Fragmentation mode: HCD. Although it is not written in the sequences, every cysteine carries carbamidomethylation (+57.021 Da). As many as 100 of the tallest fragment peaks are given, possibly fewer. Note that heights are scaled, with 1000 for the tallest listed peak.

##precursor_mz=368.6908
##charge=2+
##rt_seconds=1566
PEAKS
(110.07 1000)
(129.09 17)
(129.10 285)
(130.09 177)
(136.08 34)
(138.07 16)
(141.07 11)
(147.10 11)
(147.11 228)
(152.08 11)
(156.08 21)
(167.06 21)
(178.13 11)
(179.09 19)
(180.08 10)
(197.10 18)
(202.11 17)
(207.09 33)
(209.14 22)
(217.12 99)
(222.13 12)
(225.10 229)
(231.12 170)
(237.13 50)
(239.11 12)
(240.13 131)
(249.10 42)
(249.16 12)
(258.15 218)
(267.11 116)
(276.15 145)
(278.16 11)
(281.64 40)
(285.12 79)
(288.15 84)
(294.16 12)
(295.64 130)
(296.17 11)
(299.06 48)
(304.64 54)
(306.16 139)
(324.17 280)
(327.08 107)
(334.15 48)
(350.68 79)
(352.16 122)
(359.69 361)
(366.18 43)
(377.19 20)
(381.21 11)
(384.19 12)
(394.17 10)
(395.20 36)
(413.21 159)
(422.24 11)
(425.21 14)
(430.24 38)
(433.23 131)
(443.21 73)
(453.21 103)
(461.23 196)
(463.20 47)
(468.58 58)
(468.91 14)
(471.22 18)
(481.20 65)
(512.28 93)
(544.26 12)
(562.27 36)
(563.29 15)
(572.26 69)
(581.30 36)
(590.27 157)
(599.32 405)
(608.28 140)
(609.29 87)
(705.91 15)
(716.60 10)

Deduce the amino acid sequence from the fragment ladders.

The 2+ precursor ion, m/z 368.6908, has neutral mass 735.367 Da.

y ions, from the C-terminus, starting at water plus a proton (19.018):
y1 147.11: +128.09 = K
y3 413.21: +266.10 = maybe E + H; order not shown
y4 512.28: +99.07 = V
y5 599.32: +87.04 = S
What remains between the final y ion and the whole peptide (MH+)? 137.05 = H

The b ladder begins at 1.007 (a proton) and is read from the N-terminus:
b2 225.10: +224.09 = maybe H + S; order not shown
b3 324.17: +99.07 = V
b4 461.23: +137.06 = H
b5 590.27: +129.04 = E
Between the last b ion and the whole peptide (MH+ - H2O): 128.09 = K

Matched to HSVHEK, 735.366 Da calc.

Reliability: 98%
Marked peaks:
- 147.11: y(1)+
- 413.21: y(3)+
- 512.28: y(4)+
- 599.32: y(5)+
- 225.10: b(2)+
- 324.17: b(3)+
- 461.23: b(4)+
- 231.12: b(4)++
- 590.27: b(5)+
- 295.64: b(5)++
- 129.10: y(1)-H2O+
- 130.09: y(1)-NH3+
- 258.15: y(2)-H2O+
- 395.20: y(3)-H2O+
- 581.30: y(5)-H2O+
- 207.09: b(2)-H2O+
- 306.16: b(3)-H2O+
- 443.21: b(4)-H2O+
- 572.26: b(5)-H2O+
- 197.10: a(2)+
- 296.17: a(3)+
- 433.23: a(4)+
- 562.27: a(5)+
- 359.69: p-H2O++
- 209.14: int(VH-CO)
- 237.13: int(VH)
- 239.11: int(HE-CO)
- 249.10: int(HE-H2O)
- 267.11: int(HE)
- 366.18: int(VHE)
- 453.21: int(SVHE)
- 110.07: Imm-H